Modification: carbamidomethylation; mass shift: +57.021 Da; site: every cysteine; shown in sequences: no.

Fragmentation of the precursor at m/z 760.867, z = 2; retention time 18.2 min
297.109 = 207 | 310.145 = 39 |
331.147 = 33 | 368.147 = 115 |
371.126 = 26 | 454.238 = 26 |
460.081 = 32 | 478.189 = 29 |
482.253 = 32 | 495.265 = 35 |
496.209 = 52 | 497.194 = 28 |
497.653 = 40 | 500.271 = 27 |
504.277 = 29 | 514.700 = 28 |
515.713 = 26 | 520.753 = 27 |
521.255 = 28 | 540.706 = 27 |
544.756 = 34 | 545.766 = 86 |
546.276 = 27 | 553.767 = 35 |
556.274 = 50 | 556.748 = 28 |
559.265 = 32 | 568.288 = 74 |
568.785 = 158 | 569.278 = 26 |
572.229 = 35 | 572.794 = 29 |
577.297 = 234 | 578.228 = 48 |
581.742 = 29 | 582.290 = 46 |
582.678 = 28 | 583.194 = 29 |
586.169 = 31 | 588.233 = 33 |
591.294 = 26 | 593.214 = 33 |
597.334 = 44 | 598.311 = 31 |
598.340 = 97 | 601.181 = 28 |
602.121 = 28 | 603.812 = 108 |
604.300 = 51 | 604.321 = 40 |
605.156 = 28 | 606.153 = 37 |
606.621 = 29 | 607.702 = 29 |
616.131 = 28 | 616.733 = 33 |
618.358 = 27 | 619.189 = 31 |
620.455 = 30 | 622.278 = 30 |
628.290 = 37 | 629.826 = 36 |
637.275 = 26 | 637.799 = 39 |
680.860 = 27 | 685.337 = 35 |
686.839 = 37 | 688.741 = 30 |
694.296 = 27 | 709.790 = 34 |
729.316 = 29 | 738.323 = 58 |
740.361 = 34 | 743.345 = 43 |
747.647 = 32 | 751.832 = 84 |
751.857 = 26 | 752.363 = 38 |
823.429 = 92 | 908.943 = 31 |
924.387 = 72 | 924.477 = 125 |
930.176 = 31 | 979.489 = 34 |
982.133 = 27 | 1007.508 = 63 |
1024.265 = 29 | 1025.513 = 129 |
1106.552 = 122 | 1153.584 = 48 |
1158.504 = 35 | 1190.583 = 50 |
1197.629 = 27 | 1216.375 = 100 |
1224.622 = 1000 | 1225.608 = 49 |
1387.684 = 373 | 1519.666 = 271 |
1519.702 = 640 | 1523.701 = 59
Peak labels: {"b11": 1224.62, "b12": 1387.68, "b10²⁺": 577.30, "y2": 297.11, "b10-NH3²⁺": 568.79, "b9": 1025.51, "b8": 924.48, "y3": 368.15, "b11-H2O²⁺": 603.81, "b7": 823.43, "b10-H2O²⁺": 568.29, "y8": 924.39, "b9-H2O": 1007.51, "y4": 496.21, "b11-NH3²⁺": 604.30, "b10": 1153.58, "b5": 597.33, "precursor-H2O²⁺ iso1": 752.36, "int PETTQA": 628.29, "b12-H2O²⁺": 685.34, "y4-H2O": 478.19, "precursor-H2O²⁺": 751.86}
Assignment: LTRPEPETTQAYD
Est. probability: 99%
Runners-up: none in contention
Modified residues: none
Molecular formula: C65H101N17O25
Calculated mass: 1519.7155 Da
Backbone bonds with an ion: 7 of 12
Observed mass: 1519.719 Da
Peptide ends: one end was not made by the enzyme
Order taken from the database: L1-E5, P6-E7

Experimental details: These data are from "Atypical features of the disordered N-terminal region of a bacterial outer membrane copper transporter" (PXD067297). Source species: Caulobacter vibrioides NA1000. Conditions of this sample: strain: NA1000; medium: PYE. Cleavage enzyme: trypsin. Spectrometer: timsTOF Pro.